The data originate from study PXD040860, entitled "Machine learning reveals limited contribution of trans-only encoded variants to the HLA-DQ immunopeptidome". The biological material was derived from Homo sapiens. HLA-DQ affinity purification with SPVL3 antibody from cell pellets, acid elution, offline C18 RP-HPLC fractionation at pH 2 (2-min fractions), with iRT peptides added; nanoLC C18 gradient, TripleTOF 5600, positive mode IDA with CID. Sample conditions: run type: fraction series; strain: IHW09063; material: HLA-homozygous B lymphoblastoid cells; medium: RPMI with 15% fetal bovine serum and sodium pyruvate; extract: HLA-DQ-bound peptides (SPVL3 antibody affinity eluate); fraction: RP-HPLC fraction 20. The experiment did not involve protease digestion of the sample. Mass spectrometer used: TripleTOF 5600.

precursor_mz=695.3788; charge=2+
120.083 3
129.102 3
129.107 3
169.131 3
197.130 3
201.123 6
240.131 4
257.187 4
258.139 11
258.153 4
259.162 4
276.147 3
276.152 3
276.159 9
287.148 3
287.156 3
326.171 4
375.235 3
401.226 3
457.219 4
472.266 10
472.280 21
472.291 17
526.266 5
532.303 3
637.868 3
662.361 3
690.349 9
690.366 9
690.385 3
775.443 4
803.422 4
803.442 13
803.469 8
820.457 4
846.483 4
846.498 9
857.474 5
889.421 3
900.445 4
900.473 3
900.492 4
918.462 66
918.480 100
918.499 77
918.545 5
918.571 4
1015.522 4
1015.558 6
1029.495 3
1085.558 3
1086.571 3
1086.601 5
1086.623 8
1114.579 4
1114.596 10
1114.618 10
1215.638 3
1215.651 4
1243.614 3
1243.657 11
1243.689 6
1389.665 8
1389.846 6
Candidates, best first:
#1 DLFRGTLDPVEK 99%
Modified residues: none | Molecular formula: C62H100N16O20 | Calculated monoisotopic mass: 1388.7300 Da | Precursor error: +9.4 ppm | Explained intensity: 32% | Bonds covered: 9 of 11 | Protein: Heat shock cognate 71 kDa protein (HSPA8, P11142) | Taxon: Homo sapiens | Measured neutral mass: 1388.743 Da
Identified fragments:
m/z 120.083: imm. F
m/z 129.102: y1-H2O+
m/z 201.123: a2+
m/z 258.139: y2-H2O+
m/z 276.152: y2+
m/z 326.171: internal LDP
m/z 375.235: y3+
m/z 401.226: y7++
m/z 472.280: y4+
m/z 532.303: b4+
m/z 637.868: y11++
m/z 662.361: a6+
m/z 690.349: b6+
m/z 775.443: a7+
m/z 803.442: b7+
m/z 900.445: b8-H2O+
m/z 918.462: b8+
m/z 1015.522: b9+
m/z 1086.601: a10+
m/z 1114.596: b10+
m/z 1215.638: a11+
m/z 1243.614: b11+